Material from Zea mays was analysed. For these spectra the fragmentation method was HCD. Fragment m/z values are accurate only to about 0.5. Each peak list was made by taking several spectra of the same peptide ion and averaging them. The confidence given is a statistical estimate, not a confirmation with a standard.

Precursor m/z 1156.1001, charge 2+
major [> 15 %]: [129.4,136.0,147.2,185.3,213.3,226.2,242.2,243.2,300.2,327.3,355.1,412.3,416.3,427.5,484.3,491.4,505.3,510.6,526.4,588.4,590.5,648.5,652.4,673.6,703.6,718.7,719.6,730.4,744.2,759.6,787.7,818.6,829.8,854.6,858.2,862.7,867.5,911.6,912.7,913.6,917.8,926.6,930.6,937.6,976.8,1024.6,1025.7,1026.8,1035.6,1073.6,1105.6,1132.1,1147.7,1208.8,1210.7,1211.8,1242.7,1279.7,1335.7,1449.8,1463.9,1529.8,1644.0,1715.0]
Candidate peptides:
1. IQLELANGTEHENPIFSSIAK (prob. 99%)
Mods: none
Elemental formula: C102H163N27O34
Backbone bonds with an ion: 12 of 20
Order not shown by the fragments: I1-Q2, L3-E4, G8-E10, P14-I15, S17-A20
Annotation:
ion	m/z
y1	147.2
b2	242.2
a3	327.3
b4	484.3
y5	505.3
y6	652.4
y16^2+	858.2
y19^2+	1035.6
y10	1105.6
y11	1242.7
b12	1335.7
b13	1449.8
y14	1529.8
y15	1644.0
y16	1715.0